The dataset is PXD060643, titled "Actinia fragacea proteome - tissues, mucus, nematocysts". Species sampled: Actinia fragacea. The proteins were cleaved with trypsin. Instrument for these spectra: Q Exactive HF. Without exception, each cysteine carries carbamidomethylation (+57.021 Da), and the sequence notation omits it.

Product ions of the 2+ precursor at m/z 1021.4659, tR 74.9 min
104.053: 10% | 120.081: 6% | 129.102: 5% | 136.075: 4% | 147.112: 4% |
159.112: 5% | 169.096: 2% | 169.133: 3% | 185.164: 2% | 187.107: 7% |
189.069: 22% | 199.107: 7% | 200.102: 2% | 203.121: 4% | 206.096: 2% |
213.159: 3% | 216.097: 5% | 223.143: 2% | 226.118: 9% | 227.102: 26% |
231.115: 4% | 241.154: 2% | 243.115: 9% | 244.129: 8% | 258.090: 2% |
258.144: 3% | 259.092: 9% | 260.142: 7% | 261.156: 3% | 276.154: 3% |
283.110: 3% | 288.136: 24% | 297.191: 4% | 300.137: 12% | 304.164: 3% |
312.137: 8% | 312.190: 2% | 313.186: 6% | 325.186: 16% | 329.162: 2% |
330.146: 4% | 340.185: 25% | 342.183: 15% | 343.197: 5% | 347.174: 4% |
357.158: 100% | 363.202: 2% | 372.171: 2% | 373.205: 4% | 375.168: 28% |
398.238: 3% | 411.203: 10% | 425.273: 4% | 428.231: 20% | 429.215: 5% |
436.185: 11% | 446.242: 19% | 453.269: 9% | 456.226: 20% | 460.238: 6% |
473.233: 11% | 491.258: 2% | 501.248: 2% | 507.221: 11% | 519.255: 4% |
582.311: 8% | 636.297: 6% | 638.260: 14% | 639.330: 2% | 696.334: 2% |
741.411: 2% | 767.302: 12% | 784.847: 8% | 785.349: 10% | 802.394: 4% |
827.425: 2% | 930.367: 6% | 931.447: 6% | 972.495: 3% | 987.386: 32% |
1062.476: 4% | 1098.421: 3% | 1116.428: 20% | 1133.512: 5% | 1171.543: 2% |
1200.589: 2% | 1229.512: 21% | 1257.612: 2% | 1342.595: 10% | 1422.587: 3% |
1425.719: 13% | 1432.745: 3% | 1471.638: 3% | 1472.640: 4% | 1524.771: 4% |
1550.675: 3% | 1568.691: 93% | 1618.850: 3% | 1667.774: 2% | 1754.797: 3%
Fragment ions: 147.112 y1, 276.154 y2, 436.185 y3, 507.221 y4, 638.260 y5, 767.302 y6, 930.367 y7, 987.386 y8, 1116.428 y9, 1229.512 y10, 1342.595 y11, 1471.638 y12, 1568.691 y13, 784.847 y13^2+, 1754.797 y15, 189.069 b2, 288.136 b3, 375.168 b4, 129.102 y1-18, 258.144 y2-18, 1098.421 y9-18, 1550.675 y13-18, 357.158 b4-18, 456.226 b5-18, 1257.612 b12-18, 260.142 a3, 347.174 a4, 159.112 internal VS-28, 169.096 internal VS-18, 187.107 internal VS, 199.107 internal PE-28, 226.118 internal GVS-18, 227.102 internal PE, 244.129 internal GVS, 340.185 internal PEI, 343.197 internal GVSV, 453.269 internal PEII, 582.311 internal PEIIE, 639.330 internal PEIIEG, 104.053 imm(M), 136.075 imm(Y), 785.349 y13^2+ iso1, 1472.640 y12 iso1
Possible peptides:
1. MGVSVPEIIEGYEMACEK (99%)
Precursor error: -1.7 ppm | Explained intensity: 68% | Bonds covered: 16 of 17 | Protein: T-complex protein 1 subunit theta (LOC116290694, A0A6P8HB09)